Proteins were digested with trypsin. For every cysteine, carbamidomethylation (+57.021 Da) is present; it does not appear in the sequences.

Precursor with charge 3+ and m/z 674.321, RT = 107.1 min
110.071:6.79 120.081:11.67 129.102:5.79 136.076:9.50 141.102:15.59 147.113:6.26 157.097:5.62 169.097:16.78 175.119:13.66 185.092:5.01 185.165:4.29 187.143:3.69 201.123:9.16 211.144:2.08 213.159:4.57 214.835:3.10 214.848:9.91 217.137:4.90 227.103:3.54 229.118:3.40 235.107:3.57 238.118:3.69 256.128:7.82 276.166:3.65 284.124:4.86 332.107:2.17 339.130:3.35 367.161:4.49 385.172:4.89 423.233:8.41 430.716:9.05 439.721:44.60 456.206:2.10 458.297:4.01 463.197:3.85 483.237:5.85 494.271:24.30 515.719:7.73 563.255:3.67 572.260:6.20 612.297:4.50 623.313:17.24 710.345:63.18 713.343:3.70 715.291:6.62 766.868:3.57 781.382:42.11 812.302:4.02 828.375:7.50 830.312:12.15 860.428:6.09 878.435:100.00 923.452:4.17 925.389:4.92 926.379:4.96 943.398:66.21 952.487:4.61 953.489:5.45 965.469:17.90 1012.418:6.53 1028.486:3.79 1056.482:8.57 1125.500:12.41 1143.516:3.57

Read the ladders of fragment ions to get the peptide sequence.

Given a precursor m/z of 674.321 and a charge of 3+, the neutral mass equals 2019.941 Da.

y ladder, read from the C-terminal end, beginning with water plus a proton (19.018):
y1 175.119: +156.101 = R
y2 276.166: +101.047 = T
y3 423.233: +147.067 = F
y4 494.271: +71.038 = A
y5 623.313: +129.042 = E
y6 710.345: +87.032 = S
y7 781.382: +71.037 = A
y8 878.435: +97.053 = P
y9 965.469: +87.034 = S
Last y ion to whole peptide (MH+): 1055.48 = an open gap

b series, N-terminal end first, starting from the mass of a proton (1.007):
b2 211.144: +210.137 = a mass that would fit L/I + P
b 612.297: +401.153 = an open gap
b 713.343: +101.046 = T
b 828.375: +115.032 = D
b 943.398: +115.023 = D
b 1056.482: +113.084 = L/I
b 1143.516: +87.034 = S

Reading, N- to C-terminus: [210.137 Da][401.153 Da]TDDLSPASEAFTR (unresolved stretches are given as masses). I and L are not distinguished.

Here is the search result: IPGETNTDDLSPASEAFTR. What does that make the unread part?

The gap of 210.137 is IP, calculated 210.137.
The gap of 401.153 is GETN, calculated 401.155.
The whole peptide comes to 2019.939 Da, against 2019.941 measured.

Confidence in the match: very strong, 99%
Marked peaks:
120.081 imm. F
141.102 internal PA-CO
157.097 internal SP-CO
169.097 internal PA
175.119 y1
185.092 internal SP
201.123 internal LS
211.144 b2
229.118 internal DL
238.118 internal SPA-H2O
256.128 internal SPA
276.166 y2
284.124 internal PGE
332.107 internal TDD
385.172 internal PGET
423.233 y3
430.716 y8-H2O++
439.721 y8++
456.206 internal PASEA
483.237 y9++
494.271 y4
612.297 b6
623.313 y5
710.345 y6
713.343 b7
781.382 y7
828.375 b8
860.428 y8-H2O
878.435 y8
925.389 b9-H2O
926.379 b9-NH3
943.398 b9
965.469 y9
1028.486 a10
1056.482 b10
1125.500 b11-H2O
1143.516 b11